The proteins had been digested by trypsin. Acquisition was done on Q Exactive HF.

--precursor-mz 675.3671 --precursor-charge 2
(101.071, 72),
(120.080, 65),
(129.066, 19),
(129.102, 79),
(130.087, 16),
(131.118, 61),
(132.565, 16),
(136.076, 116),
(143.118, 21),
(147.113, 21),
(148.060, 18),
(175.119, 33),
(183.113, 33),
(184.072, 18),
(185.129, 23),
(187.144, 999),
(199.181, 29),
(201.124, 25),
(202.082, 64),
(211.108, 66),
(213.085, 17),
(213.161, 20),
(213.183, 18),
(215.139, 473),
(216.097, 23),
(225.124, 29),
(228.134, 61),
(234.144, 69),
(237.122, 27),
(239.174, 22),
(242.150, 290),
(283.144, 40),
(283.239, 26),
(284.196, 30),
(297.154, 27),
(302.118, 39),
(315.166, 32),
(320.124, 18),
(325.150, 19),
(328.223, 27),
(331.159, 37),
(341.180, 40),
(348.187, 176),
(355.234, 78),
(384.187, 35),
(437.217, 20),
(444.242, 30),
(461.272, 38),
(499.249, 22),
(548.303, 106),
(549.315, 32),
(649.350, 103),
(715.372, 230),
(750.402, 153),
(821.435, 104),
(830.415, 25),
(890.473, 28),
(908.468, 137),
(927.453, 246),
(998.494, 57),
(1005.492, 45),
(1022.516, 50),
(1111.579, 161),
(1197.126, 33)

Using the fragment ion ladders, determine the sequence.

The precursor has m/z 675.3671 and charge 2+, which gives a neutral mass of 1348.720 Da.

Series: y; read from: C-terminus; start: water plus a proton (19.018):
y1 147.113: +128.095 = K
y2 234.144: +87.031 = S
y3 348.187: +114.043 = N
y4 461.272: +113.085 = L/I
y5 548.303: +87.031 = S
y6 649.350: +101.047 = T
y7 750.402: +101.052 = T
y8 821.435: +71.033 = A
y9 908.468: +87.033 = S
y10 1022.516: +114.048 = N
From the final y ion to the full peptide (MH+): 327.21 = a stretch of undetermined residues

From a start of one proton (1.007), the b ions read from the N-terminal end:
b2 215.139: +214.132 = a gap, perhaps L/I + T
b3 328.223: +113.084 = L/I

Partial sequence: [gap 214.132]LNSATTSLNSK. Any L could be I.

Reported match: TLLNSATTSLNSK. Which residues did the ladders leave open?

Gap 214.132 -> TL (214.132)
Whole peptide: calculated 1348.720 Da, measured 1348.720.

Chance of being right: 0.99
Fragment matches: 147.113 -> y1, 234.144 -> y2, 348.187 -> y3, 461.272 -> y4, 548.303 -> y5, 649.350 -> y6, 750.402 -> y7, 821.435 -> y8, 908.468 -> y9, 1022.516 -> y10, 215.139 -> b2, 328.223 -> b3, 129.102 -> y1-H2O, 130.087 -> y1-NH3, 331.159 -> y3-NH3, 444.242 -> y4-NH3, 1005.492 -> y10-NH3, 187.144 -> a2, 183.113 -> int. SL-H2O, 184.072 -> int. NS-H2O, 201.124 -> int. SL, 202.082 -> int. NS, 228.134 -> int. LN, 297.154 -> int. LNS-H2O, 315.166 -> int. LNS